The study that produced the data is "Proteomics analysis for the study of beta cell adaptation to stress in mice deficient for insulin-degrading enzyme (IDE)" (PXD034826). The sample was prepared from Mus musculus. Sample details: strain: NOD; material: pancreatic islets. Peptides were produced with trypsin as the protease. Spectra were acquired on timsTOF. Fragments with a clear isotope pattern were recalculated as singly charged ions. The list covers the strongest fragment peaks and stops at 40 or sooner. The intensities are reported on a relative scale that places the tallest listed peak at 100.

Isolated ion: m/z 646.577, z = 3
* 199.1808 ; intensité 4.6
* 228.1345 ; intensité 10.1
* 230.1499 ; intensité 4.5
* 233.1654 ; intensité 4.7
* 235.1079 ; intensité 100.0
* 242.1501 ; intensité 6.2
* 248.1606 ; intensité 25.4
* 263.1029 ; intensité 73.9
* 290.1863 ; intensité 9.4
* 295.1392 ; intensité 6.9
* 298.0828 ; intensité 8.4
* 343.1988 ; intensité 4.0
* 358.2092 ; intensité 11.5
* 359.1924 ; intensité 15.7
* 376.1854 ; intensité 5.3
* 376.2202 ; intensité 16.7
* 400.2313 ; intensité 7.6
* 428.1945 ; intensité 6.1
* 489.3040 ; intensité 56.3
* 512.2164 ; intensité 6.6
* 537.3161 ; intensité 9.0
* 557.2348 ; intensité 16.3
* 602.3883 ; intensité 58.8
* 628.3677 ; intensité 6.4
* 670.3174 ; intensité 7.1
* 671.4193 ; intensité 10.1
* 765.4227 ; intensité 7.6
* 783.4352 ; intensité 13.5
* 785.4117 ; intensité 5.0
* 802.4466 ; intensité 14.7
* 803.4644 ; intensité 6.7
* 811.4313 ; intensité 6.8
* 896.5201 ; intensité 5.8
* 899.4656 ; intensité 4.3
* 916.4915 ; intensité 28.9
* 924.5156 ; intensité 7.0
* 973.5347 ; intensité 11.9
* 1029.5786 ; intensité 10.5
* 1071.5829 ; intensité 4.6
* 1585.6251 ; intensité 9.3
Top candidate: SFWARC[Carbamidomethyl]C[Carbamidomethyl]GC[Carbamidomethyl]C[Carbamidomethyl]SC[Carbamidomethyl]GNR [0.60]
Observed mass: 1936.709 Da
Peak annotations:
* 199.1808 ; intensité 4.6 unassigned
* 228.1345 ; intensité 10.1 unassigned
* 230.1499 ; intensité 4.5 unassigned
* 233.1654 ; intensité 4.7 unassigned
* 235.1079 ; intensité 100.0 b2
* 242.1501 ; intensité 6.2 unassigned
* 248.1606 ; intensité 25.4 unassigned
* 263.1029 ; intensité 73.9 unassigned
* 290.1863 ; intensité 9.4 unassigned
* 295.1392 ; intensité 6.9 unassigned
* 298.0828 ; intensité 8.4 unassigned
* 343.1988 ; intensité 4.0 unassigned
* 358.2092 ; intensité 11.5 unassigned
* 359.1924 ; intensité 15.7 unassigned
* 376.1854 ; intensité 5.3 unassigned
* 376.2202 ; intensité 16.7 unassigned
* 400.2313 ; intensité 7.6 unassigned
* 428.1945 ; intensité 6.1 unassigned
* 489.3040 ; intensité 56.3 unassigned
* 512.2164 ; intensité 6.6 unassigned
* 537.3161 ; intensité 9.0 unassigned
* 557.2348 ; intensité 16.3 unassigned
* 602.3883 ; intensité 58.8 unassigned
* 628.3677 ; intensité 6.4 unassigned
* 670.3174 ; intensité 7.1 unassigned
* 671.4193 ; intensité 10.1 unassigned
* 765.4227 ; intensité 7.6 unassigned
* 783.4352 ; intensité 13.5 unassigned
* 785.4117 ; intensité 5.0 unassigned
* 802.4466 ; intensité 14.7 unassigned
* 803.4644 ; intensité 6.7 unassigned
* 811.4313 ; intensité 6.8 unassigned
* 896.5201 ; intensité 5.8 unassigned
* 899.4656 ; intensité 4.3 unassigned
* 916.4915 ; intensité 28.9 unassigned
* 924.5156 ; intensité 7.0 unassigned
* 973.5347 ; intensité 11.9 unassigned
* 1029.5786 ; intensité 10.5 unassigned
* 1071.5829 ; intensité 4.6 unassigned
* 1585.6251 ; intensité 9.3 unassigned